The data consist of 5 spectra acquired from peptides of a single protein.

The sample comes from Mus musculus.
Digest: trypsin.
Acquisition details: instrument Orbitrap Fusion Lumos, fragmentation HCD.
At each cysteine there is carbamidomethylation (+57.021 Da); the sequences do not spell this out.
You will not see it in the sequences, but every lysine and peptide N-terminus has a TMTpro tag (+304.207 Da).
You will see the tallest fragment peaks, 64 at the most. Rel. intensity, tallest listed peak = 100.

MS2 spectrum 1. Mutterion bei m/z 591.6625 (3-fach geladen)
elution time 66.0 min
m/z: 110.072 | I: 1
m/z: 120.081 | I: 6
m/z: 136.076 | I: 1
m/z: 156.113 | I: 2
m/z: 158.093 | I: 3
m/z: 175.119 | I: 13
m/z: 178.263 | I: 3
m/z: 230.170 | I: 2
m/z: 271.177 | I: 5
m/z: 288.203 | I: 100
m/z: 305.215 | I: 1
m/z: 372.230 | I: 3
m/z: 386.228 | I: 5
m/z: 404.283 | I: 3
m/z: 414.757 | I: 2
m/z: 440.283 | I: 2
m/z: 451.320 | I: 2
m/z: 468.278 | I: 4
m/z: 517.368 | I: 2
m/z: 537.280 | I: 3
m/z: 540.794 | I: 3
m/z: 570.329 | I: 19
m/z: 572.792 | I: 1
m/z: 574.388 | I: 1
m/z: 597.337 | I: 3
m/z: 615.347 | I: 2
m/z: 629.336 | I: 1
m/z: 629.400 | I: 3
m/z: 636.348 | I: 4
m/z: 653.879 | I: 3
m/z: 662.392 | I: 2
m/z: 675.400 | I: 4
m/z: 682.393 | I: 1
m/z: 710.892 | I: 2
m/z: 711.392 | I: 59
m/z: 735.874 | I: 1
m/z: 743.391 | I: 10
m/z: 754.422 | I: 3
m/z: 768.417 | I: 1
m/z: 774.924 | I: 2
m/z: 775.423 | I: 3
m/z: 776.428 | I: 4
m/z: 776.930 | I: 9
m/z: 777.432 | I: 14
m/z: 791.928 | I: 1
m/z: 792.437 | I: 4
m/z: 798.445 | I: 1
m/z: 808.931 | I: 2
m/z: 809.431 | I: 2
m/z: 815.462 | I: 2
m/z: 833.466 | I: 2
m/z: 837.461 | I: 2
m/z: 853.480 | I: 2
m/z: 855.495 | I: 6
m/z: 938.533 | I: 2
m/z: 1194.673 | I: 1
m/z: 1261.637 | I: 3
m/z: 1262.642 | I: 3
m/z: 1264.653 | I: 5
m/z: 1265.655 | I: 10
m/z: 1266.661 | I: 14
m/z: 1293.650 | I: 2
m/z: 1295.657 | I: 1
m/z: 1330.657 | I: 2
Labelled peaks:
y1+ +R 175.119
y2+ +I 288.203
y5+ +LID 629.400
y7+ +PE 855.495
b1+ +Y 468.278
b2+ +F 615.347
b3++ +R 386.228
b6++ +M[+15.9949]PE 572.792
b7++ +L 629.336
b9++ +ID 743.391
y1-NH3+ 158.093
y2-NH3+ 271.177
y8-CH4SO+ 938.533
b2-H2O+ 597.337
b3-NH3+ 754.422
a1+ 440.283
p-CH4SO+++ 570.329
immonium F 120.081
immonium Y 136.076
whole tag 305.215
Suggested sequence: YFRM[+15.9949]PELIDIR
Confidence: 99%
Lower-ranked matches: nothing close

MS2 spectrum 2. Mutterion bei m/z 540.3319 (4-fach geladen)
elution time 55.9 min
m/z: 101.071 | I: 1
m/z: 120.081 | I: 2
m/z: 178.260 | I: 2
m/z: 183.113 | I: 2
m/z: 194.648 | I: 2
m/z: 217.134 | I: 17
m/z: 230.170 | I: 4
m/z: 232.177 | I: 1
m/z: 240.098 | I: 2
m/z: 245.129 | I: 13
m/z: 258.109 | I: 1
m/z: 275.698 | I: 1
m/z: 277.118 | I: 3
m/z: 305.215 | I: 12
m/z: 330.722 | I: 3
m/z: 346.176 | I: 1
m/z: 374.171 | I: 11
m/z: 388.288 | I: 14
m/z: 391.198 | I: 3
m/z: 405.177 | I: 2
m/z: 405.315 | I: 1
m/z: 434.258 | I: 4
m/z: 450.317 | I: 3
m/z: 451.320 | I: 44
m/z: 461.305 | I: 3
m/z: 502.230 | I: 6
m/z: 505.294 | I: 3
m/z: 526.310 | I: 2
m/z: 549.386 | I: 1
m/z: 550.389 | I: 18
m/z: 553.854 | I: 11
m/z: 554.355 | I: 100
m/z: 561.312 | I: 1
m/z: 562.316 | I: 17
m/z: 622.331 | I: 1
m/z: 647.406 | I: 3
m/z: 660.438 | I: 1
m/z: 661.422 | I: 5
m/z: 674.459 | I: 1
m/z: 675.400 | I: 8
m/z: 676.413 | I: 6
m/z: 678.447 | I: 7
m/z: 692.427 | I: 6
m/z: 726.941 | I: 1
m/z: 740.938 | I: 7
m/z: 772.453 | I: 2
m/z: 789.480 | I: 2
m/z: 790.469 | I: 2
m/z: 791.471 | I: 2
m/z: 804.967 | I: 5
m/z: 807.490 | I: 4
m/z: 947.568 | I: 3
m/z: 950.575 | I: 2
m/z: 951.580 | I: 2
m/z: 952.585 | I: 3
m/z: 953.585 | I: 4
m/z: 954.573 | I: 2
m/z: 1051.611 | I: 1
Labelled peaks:
y1+ +K 451.320
y2+ +V 550.389
y2++ 275.698
y3+ +Q 678.447
y4+ +E 807.490
y6+ +PF 1051.611
y6++ 526.310
b1+ +E 434.258
b2+ +A 505.294
b3+ +G 562.316
b4+ +L 675.400
b5++ +K 554.355
b7++ +PF 676.413
b8++ +E 740.938
b9++ +Q 804.967
y3-H2O+ 660.438
y3-NH3+ 661.422
y4-H2O+ 789.480
y4-NH3+ 790.469
a4+ 647.406
PF-CO internal 217.134
EQ-H2O internal 240.098
PF internal 245.129
EQ internal 258.109
FE internal 277.118
PFE internal 374.171
FEQ internal 405.177
PFEQ internal 502.230
immonium Q 101.071
immonium F 120.081
whole tag 305.215
y4-NH3+ isotope 791.471
Suggested sequence: EAGLKPFEQVK
Confidence: 99%
Lower-ranked matches: nothing close

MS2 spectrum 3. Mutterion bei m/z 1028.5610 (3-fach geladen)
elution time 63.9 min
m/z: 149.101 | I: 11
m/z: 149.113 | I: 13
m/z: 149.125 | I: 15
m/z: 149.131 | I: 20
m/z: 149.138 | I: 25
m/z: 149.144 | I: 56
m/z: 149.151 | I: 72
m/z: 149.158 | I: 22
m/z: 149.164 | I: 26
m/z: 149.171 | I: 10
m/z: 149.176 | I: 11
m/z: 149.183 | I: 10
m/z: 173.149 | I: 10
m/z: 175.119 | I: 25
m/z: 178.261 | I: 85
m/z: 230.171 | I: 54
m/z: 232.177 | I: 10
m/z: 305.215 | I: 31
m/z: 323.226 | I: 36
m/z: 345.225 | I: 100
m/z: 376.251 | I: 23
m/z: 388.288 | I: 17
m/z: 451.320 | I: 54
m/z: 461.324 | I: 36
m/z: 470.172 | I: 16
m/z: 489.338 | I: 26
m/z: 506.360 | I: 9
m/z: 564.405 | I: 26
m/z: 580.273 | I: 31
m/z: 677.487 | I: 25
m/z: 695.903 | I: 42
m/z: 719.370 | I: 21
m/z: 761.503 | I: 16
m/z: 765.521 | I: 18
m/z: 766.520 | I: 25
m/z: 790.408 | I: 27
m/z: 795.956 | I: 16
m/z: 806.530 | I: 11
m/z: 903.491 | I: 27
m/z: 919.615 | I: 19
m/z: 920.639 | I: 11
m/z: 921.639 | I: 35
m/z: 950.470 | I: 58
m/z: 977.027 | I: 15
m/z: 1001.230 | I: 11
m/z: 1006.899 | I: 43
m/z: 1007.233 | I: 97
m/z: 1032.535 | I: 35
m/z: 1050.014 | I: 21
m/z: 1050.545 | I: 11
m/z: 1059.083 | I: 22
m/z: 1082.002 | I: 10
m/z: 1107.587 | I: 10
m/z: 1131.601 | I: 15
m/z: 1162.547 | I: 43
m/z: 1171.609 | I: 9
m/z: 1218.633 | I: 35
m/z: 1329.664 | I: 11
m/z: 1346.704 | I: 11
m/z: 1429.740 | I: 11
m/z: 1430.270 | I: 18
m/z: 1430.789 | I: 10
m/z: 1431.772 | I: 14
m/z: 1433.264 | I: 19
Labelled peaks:
y1+ +R 175.119
y3+ +GI 345.225
y7+ 719.370
y8+ +A 790.408
y9+ +I 903.491
y10+ +E 1032.535
y11+ +V 1131.601
y12+ +S 1218.633
y13+ +Q 1346.704
y20++ 1082.002
b1+ +A 376.251
b2+ +L 489.338
b3+ +K 921.639
b3++ 461.324
b7++ 695.903
b9++ +LS 795.956
b12++ +M[+15.9949]QS 977.027
y13-NH3+ 1329.664
y20-CH4SO++ 1050.014
PPCD internal 470.172
whole tag 305.215
Suggested sequence: ALKPPCDLSM[+15.9949]QSVEIAGTTDGIR
Confidence: 90%
Lower-ranked matches: nothing close

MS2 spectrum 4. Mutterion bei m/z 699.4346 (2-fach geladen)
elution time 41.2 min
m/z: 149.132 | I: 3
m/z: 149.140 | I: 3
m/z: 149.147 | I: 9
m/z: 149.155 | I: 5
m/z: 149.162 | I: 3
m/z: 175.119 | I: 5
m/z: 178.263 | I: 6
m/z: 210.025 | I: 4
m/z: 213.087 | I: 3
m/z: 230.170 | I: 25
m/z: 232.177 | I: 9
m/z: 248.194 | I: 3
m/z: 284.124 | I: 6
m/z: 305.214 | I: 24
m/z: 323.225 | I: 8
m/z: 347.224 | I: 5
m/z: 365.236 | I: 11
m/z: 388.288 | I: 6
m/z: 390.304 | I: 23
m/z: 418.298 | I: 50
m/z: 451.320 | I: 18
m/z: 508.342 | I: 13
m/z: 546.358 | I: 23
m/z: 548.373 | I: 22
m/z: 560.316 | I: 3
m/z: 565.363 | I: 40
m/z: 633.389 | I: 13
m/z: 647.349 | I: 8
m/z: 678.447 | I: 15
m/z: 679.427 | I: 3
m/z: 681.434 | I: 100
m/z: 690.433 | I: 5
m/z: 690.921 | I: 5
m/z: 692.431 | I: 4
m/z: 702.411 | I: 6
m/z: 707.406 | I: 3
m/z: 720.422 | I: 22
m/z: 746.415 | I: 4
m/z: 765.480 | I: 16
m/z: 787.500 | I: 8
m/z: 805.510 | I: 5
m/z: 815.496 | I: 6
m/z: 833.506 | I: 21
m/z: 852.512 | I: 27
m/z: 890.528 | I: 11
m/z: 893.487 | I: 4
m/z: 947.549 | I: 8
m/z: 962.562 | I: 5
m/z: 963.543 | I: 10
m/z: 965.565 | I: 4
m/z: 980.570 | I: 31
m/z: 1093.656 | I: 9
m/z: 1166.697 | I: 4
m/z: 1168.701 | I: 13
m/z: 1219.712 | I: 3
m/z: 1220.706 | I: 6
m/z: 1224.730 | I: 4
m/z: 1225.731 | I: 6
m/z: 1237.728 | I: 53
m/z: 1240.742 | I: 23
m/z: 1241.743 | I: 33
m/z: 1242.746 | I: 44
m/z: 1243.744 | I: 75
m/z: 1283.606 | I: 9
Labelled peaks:
y1+ +K 451.320
y2+ +G 508.342
y3+ +G 565.363
y4+ +L 678.447
y5+ +S 765.480
y6+ +S 852.512
y7+ +Q 980.570
b1+ +I 418.298
b2+ +Q 546.358
b3+ +S 633.389
b4+ +S 720.422
b5+ +L 833.506
b6+ +G 890.528
b7+ +G 947.549
y7-H2O+ 962.562
y7-NH3+ 963.543
b4-H2O+ 702.411
b5-H2O+ 815.496
a1+ 390.304
a4+ 692.431
a5+ 805.510
p-H2O++ 690.433
p-NH3++ 690.921
whole tag 305.214
Suggested sequence: IQSSLGGK
Confidence: 99%
Lower-ranked matches: nothing close

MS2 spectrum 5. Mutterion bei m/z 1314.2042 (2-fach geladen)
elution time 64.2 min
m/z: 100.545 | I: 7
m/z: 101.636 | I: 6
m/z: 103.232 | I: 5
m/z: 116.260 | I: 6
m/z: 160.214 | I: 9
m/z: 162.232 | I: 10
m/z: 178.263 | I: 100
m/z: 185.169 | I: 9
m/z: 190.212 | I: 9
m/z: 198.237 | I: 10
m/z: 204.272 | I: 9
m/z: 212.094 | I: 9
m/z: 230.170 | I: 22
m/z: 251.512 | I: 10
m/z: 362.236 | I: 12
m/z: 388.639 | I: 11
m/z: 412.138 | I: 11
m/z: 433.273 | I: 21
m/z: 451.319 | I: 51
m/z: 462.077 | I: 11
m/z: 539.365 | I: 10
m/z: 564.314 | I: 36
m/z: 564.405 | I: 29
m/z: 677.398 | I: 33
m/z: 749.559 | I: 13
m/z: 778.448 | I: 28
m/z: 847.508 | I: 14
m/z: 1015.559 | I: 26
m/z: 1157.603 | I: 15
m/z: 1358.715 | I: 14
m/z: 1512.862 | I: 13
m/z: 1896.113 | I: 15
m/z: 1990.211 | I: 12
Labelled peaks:
y1+ +K 451.319
y2+ +I 564.405
y6+ 1015.559
b1+ +G 362.236
b2+ +A 433.273
b3+ +M 564.314
b4+ +I 677.398
b5+ +T 778.448
b8+ +HQN 1157.603
Suggested sequence: GAMITHQNIINDCSGFIK
Confidence: 99%
Lower-ranked matches: nothing close

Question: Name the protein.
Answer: Long-chain-fatty-acid--CoA ligase 1 (Acsl1, P41216).

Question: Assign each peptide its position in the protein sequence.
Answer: YFRMPELIDIR (9-19), ALKPPCDLSMQSVEIAGTTDGIR (50-72), GAMITHQNIINDCSGFIK (286-303), IQSSLGGK (421-428), EAGLKPFEQVK (645-655).

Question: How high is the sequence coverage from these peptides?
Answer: covered=71; length=699 residues; coverage=10%